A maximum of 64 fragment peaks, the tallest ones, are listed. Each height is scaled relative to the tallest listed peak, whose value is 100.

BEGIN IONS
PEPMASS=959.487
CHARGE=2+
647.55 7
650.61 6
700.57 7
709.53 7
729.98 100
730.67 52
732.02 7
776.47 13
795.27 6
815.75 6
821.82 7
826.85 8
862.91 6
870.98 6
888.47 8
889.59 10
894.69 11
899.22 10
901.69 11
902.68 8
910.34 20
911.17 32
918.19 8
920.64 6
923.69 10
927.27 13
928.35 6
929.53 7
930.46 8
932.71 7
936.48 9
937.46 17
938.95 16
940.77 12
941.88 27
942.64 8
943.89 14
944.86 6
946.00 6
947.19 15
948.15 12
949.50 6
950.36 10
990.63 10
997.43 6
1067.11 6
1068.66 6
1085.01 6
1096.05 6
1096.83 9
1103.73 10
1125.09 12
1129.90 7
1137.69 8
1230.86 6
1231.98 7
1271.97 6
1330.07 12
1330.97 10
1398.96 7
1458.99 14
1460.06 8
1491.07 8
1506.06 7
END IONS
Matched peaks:
647.55  y7
776.47  y8 +E
889.59  y9 +L
990.63  y10 +T
1103.73  y11 +L
700.57  a7
Best candidate: VVDVAEDSLTLEVTGDAGK
Posterior probability: 90%
Modified residues: none; Formula: C81H136N20O33; Backbone bonds with an ion: 5 of 18; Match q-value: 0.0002; Measured neutral mass: 1916.959 Da

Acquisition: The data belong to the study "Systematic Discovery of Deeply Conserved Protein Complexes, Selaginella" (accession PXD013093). Sample organism: Selaginella moellendorffii. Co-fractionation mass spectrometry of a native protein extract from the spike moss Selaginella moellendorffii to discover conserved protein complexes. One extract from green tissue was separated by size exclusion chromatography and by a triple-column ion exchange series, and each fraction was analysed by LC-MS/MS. Sample conditions: run type: fraction series; material: green tissue; extract: native protein extract, size exclusion chromatography; fraction: SEC fraction 05. For digestion, trypsin was used. Instrument used: Orbitrap Fusion Lumos. Expect fragment mass errors of up to 0.5 m/z.